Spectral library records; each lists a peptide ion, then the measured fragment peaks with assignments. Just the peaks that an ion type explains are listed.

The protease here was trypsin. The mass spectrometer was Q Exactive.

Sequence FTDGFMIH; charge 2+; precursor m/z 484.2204
120.081	100	F immonium
156.077	50	y1
205.098	3	internal GF
217.081	3	internal TD
221.128	18	a2
231.114	3	b2-H2O
249.122	3	b2
251.149	4	y2-H2O
269.160	16	y2
274.101	2	internal TDG
320.124	24	internal DGF
336.137	4	internal GFM
393.176	3	a4
400.200	4	y3
403.163	3	b4-H2O
421.172	3	b4
451.164	4	internal DGFM
604.291	3	y5
719.312	2	y6
Match probability: 99%

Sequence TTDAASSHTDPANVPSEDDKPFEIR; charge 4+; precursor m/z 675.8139
120.081	16	F immonium
141.066	8	internal AS-H2O
141.102	9	internal PA-CO
159.077	24	internal AS
169.097	12	internal PA
175.108	61	a2
175.120	15	y1
185.092	44	b2-H2O
187.072	18	internal DA
189.087	10	internal TD-CO
203.103	42	b2
217.082	19	internal TD
244.130	11	internal DK
258.108	9	internal DAA
283.140	35	internal PAN
288.203	65	y2
296.125	11	internal TDP-H2O
300.118	19	b3-H2O
314.135	8	internal TDP
318.129	15	b3
354.138	9	internal HTD
382.209	12	internal PANV
429.162	18	internal PSED
441.174	8	internal SHTD
544.187	22	internal PSEDD
618.295	15	y10++
661.367	100	y5
666.826	56	y11++
672.279	16	internal PSEDDK
789.463	58	y6
904.492	23	y7
987.398	9	b10
1019.517	20	y8
1148.555	9	y9
1235.589	17	y10
1332.644	69	y11
Match probability: 99%

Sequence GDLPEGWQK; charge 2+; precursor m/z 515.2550
129.102	100	y1-H2O
130.086	16	y1-NH3
147.113	17	y1
159.092	16	W immonium
173.056	11	b2
257.161	10	y2-H2O
258.144	35	a3
275.172	14	y2
284.124	25	internal PEG
286.138	14	b3
372.687	27	y6++
461.255	7	y3
470.204	13	internal PEGW
518.273	35	y4
598.261	11	internal PEGWQ
629.304	8	y5-H2O
647.315	28	y5
744.367	51	y6
Match probability: 99%

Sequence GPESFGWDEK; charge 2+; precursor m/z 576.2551
120.081	24	F immonium
127.087	100	a2
129.102	70	y1-H2O
130.086	12	y1-NH3
147.112	24	y1
155.081	67	b2
159.092	24	W immonium
199.107	12	internal PE-CO
217.082	17	internal ES
227.102	18	internal PE
258.145	44	y2-H2O
276.154	29	y2
284.123	16	b3
391.182	24	y3
634.286	35	y5
781.346	11	y6
868.379	26	y7
Match probability: 99%

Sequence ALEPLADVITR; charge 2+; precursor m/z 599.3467
157.134	100	a2
159.076	8	internal AD-CO
175.119	25	y1
183.149	56	internal PL-CO
185.129	56	b2
187.071	8	internal AD
197.128	8	internal IT-H2O
199.108	8	internal EP-CO
209.092	7	internal EP-H2O
211.144	38	internal PL
215.140	8	internal IT
227.102	16	internal EP
243.133	12	internal LE
259.139	6	y2-NH3
276.167	9	y2
282.181	8	internal PLA
286.139	11	internal ADV
300.156	10	internal LAD
389.252	12	y3
397.207	13	internal PLAD
399.223	9	internal LADV
442.764	9	y8++
488.320	46	y4
496.277	8	internal PLADV
603.347	29	y5
674.383	62	y6
787.467	28	y7
884.520	88	y8
995.553	5	y9-H2O
1013.559	9	y9
Match probability: 99%